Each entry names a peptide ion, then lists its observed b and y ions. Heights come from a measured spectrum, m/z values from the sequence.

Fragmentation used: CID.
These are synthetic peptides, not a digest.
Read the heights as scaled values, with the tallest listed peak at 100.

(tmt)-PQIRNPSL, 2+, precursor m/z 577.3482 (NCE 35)
- 219.1339=4 [y2+]
- 316.1867=16 [y3+]
- 350.2110=1 [y6++]
- 362.7370=64 [b4++]
- 414.2403=1 [y7++]
- 419.7585=100 [b5++]
- 430.2296=6 [y4+]
- 455.2816=30 [b2+]
- 468.2849=13 [b6++]
- 511.8009=49 [b7++]
- 586.3307=13 [y5+]
- 699.4148=10 [y6+]
- 724.4667=15 [b4+]
- 827.4734=6 [y7+]
- 838.5096=9 [b5+]
- 1022.5944=4 [b7+]

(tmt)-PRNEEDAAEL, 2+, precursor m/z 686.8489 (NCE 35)
- 428.2297=6 [b5++]
- 485.7432=45 [b6++]
- 521.2618=11 [b7++]
- 556.7803=20 [b8++]
- 597.3670=1 [b3+]
- 621.3016=100 [b9++]
- 647.2883=1 [y6+]
- 726.4096=2 [b4+]
- 855.4522=1 [b5+]
- 970.4791=3 [b6+]
- 1041.5162=3 [b7+]
- 1112.5533=7 [b8+]
- 1241.5959=1 [b9+]

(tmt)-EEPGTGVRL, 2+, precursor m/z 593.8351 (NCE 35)
- 288.2030=2 [y2+]
- 359.2128=26 [b1+]
- 387.2714=1 [y3+]
- 444.2929=3 [y4+]
- 488.2554=90 [b2+]
- 528.2878=43 [b8++]
- 545.3406=3 [y5+]
- 602.3621=2 [y6+]
- 642.3297=6 [b4+]
- 699.4148=100 [y7+]
- 743.3773=11 [b5+]
- 800.3987=25 [b6+]
- 828.4574=17 [y8+]
- 899.4672=22 [b7+]

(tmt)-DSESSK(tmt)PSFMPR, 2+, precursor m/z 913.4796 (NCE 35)
- 272.1717=1 [y2+]
- 345.1971=6 [b1+]
- 403.2122=2 [y3+]
- 432.2292=2 [b2+]
- 546.3153=3 [y7++]
- 550.2806=1 [y4+]
- 561.2718=8 [b3+]
- 589.8313=2 [y8++]
- 633.3473=16 [y9++]
- 637.3126=2 [y5+]
- 638.8429=3 [b8++]
- 648.3038=3 [b4+]
- 712.3771=9 [b9++]
- 734.3654=28 [y6+]
- 735.3358=9 [b5+]
- 741.3846=100 [y11++]
- 777.8973=18 [b10++]
- 826.4237=7 [b11++]
- 1091.6233=6 [y7+]
- 1092.5938=16 [b6+]
- 1178.6553=4 [y8+]
- 1265.6874=12 [y9+]
- 1394.7300=2 [y10+]
- 1423.7469=4 [b9+]
- 1481.7620=9 [y11+]
- 1554.7875=5 [b10+]
- 1651.8402=4 [b11+]

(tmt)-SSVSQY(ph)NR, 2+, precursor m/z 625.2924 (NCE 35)
- 175.1190=7 [y1+]
- 289.1619=21 [y2+]
- 317.2022=35 [b1+]
- 330.6287=14 [y4++]
- 374.1447=8 [y5++]
- 404.2343=46 [b2+]
- 467.1949=9 [y7++]
- 503.3027=84 [b3+]
- 532.1915=66 [y3+]
- 590.3347=86 [b4+]
- 660.2501=10 [y4+]
- 718.3933=30 [b5+]
- 747.2822=98 [y5+]
- 846.3506=27 [y6+]
- 933.3826=46 [y7+]
- 961.4230=44 [b6+]
- 1075.4658=100 [b7+]

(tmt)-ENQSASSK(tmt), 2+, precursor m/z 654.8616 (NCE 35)
- 311.1921=1 [y4++]
- 354.7081=5 [y5++]
- 359.2128=71 [b1+]
- 376.2757=38 [y1+]
- 463.3078=33 [y2+]
- 473.2557=29 [b2+]
- 550.3398=74 [y3+]
- 601.3143=74 [b3+]
- 621.3769=63 [y4+]
- 688.3463=35 [b4+]
- 708.4089=75 [y5+]
- 759.3834=36 [b5+]
- 836.4675=35 [y6+]
- 846.4155=35 [b6+]
- 933.4475=30 [b7+]
- 950.5104=100 [y7+]

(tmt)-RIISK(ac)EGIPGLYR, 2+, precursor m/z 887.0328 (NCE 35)
- 338.1823=4 [y2+]
- 359.7159=3 [y6++]
- 386.2713=17 [b1+]
- 451.2664=2 [y3+]
- 499.3554=9 [b2+]
- 508.2878=2 [y4+]
- 528.3242=11 [b7++]
- 584.8662=26 [b8++]
- 605.3406=49 [y5+]
- 612.4395=7 [b3+]
- 633.3926=4 [b9++]
- 661.9033=21 [b10++]
- 694.4008=2 [y12++]
- 699.4715=16 [b4+]
- 718.4246=16 [y6+]
- 775.4461=100 [y7+]
- 799.9770=33 [b12++]
- 869.5770=61 [b5+]
- 904.4887=10 [y8+]
- 998.6196=64 [b6+]
- 1055.6411=24 [b7+]
- 1074.5942=13 [y9+]
- 1161.6262=21 [y10+]
- 1168.7251=78 [b8+]
- 1265.7778=3 [b9+]
- 1274.7103=22 [y11+]
- 1322.7993=6 [b10+]
- 1387.7944=38 [y12+]
- 1435.8834=9 [b11+]
- 1598.9468=34 [b12+]

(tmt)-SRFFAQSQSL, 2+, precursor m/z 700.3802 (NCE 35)
- 219.1339=5 [y2+]
- 317.2022=4 [b1+]
- 347.1925=4 [y3+]
- 419.7423=3 [b5++]
- 434.2245=4 [y4+]
- 473.3033=12 [b2+]
- 483.7716=54 [b6++]
- 527.2876=42 [b7++]
- 542.2827=2 [y9++]
- 562.2831=9 [y5+]
- 591.3169=100 [b8++]
- 620.3718=47 [b3+]
- 633.3203=3 [y6+]
- 634.8329=86 [b9++]
- 767.4402=21 [b4+]
- 780.3887=2 [y7+]
- 838.4773=26 [b5+]
- 927.4570=2 [y8+]
- 966.5359=44 [b6+]
- 1053.5679=20 [b7+]
- 1083.5582=4 [y9+]
- 1181.6265=15 [b8+]
- 1268.6584=2 [b9+]